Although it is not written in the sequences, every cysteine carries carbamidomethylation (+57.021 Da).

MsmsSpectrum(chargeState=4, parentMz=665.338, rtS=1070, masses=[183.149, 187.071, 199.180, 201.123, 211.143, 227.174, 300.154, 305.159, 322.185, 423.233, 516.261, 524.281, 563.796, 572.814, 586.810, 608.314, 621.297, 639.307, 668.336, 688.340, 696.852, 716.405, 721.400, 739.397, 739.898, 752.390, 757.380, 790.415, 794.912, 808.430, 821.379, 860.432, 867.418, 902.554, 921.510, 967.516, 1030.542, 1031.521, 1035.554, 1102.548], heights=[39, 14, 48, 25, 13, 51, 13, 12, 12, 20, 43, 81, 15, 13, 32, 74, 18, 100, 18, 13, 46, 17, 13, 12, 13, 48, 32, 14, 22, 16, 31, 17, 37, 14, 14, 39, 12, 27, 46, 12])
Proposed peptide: RPAPADLSINHYGLTNADLDTTFR (99%)
Formula: C116H180N34O38
Explained intensity: 61%
Backbone bonds with an ion: 14 of 23
Order not shown by the fragments: R1-D6, L14-A17, F23-R24
Marked peaks: {"y2": 322.19, "y3": 423.23, "y4": 524.28, "y5": 639.31, "y6": 752.39, "y7": 867.42, "b6": 608.31, "b7": 721.40, "b8": 808.43, "b9": 921.51, "b10": 1035.55, "b11²⁺": 586.81, "b12²⁺": 668.34, "b13²⁺": 696.85, "y2-NH3": 305.16, "y5-H2O": 621.30, "b8-H2O": 790.42, "b13-NH3²⁺": 688.34, "b15-H2O²⁺": 794.91, "int(AD)": 187.07, "int(LS)": 201.12, "int(ADL)": 300.15}

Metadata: Enzymatic digestion was performed using trypsin. The mass spectrometer used was Q Exactive, with HCD as the fragmentation method.